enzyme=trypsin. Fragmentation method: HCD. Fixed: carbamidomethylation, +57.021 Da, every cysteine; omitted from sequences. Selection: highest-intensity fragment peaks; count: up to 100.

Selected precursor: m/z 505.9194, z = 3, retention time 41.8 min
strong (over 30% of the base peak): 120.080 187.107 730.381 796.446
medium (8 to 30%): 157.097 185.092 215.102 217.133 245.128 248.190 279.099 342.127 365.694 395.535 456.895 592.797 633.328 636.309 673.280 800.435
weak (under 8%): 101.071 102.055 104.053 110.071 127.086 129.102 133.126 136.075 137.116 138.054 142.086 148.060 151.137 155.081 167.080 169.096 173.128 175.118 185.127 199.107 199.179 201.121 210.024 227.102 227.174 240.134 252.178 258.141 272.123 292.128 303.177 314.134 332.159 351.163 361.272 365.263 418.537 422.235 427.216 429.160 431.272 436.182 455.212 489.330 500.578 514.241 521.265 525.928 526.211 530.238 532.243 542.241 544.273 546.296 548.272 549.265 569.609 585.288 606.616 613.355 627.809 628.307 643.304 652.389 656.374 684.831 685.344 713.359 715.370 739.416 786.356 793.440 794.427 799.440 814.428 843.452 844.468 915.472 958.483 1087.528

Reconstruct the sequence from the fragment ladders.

With m/z 505.9194 and charge 3+, the precursor has a neutral mass of 1514.736 Da.

The y ions, taken from the C-terminus, build up from water plus a proton (19.018):
y1 175.118: +156.100 = R
y2 303.177: +128.059 = Q
y3 431.272: +128.095 = K
y4 546.296: +115.024 = D
y5 633.328: +87.032 = S
y6 730.381: +97.053 = P
y7 843.452: +113.071 = L/I
y8 958.483: +115.031 = D
y9 1087.528: +129.045 = E
From the last y ion to the intact peptide (MH+): 428.22 = a gap, not read here

b ions: N-terminus first, starting mass one proton (1.007):
b2 245.128: +244.121 = a gap that may be F + P, or L/I + M (this step gives no order)
b3 332.159: +87.031 = S
b? 673.280: +341.121 = a gap, not read here
b? 786.356: +113.076 = L/I

b 332.159 plus y 1087.528 differs from the neutral mass plus two protons by 97.06 = P

Putting the steps together: [244.121]SPEDLPSDKQR. This is not a full sequence. Read L as L or I.

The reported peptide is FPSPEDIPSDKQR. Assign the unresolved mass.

FP weighs 244.121, for the gap of 244.121.
The whole peptide comes to 1514.737 Da, against 1514.736 measured.

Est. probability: 99%
Annotated peaks: y1 at 175.12 | y2 at 303.18 | y3 at 431.27 | y4 at 546.30 | y5 at 633.33 | y6 at 730.38 | y6^2+ at 365.69 | y7 at 843.45 | y7^2+ at 422.24 | y8 at 958.48 | y9 at 1087.53 | y9^2+ at 544.27 | y10^2+ at 592.80 | y10^3+ at 395.54 | y11^2+ at 636.31 | y12^2+ at 684.83 | y12^3+ at 456.90 | b2 at 245.13 | b3 at 332.16 | b6 at 673.28 | b7 at 786.36 | y6-NH3 at 713.36 | y11-NH3^2+ at 627.81 | a2 at 217.13 | int SPE at 314.13 | int PED at 342.13 | int SPED at 429.16 | int PEDI at 455.21 | int PSPED at 526.21 | Q immonium at 101.07 | E immonium at 102.06 | F immonium at 120.08 | y11-NH3^2+ isotope at 628.31